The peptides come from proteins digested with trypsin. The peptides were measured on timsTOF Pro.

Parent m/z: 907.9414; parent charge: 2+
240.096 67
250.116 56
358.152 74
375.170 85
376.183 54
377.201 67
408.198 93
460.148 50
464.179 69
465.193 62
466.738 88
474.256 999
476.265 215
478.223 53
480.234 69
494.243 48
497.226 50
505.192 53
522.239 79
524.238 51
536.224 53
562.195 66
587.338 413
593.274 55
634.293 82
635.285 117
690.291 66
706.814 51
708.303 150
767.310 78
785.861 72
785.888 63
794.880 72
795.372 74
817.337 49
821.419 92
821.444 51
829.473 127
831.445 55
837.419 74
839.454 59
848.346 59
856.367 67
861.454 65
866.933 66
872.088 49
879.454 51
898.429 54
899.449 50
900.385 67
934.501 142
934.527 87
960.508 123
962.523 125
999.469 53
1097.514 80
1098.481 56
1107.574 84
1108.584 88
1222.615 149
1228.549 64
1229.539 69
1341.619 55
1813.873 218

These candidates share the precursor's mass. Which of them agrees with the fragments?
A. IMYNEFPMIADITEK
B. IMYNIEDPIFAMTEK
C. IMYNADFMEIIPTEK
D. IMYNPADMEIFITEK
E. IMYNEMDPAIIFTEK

Answer: C
Ion matches (b and y): 4 for A, 4 for B, 14 for C, 4 for D and 4 for E.

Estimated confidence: 0.99
Assignments: 377.201 is y3, 408.198 is b3, 464.179 is YNAD internal, 474.256 is y4, 494.243 is a4, 522.239 is b4, 587.338 is y5, 593.274 is b5, 690.291 is b6-H2O, 708.303 is b6, 785.888 is y13^2, 829.473 is y7, 960.508 is y8, 1107.574 is y9, 1108.584 is y9 iso1, 1222.615 is y10, 1228.549 is b10, 1341.619 is b11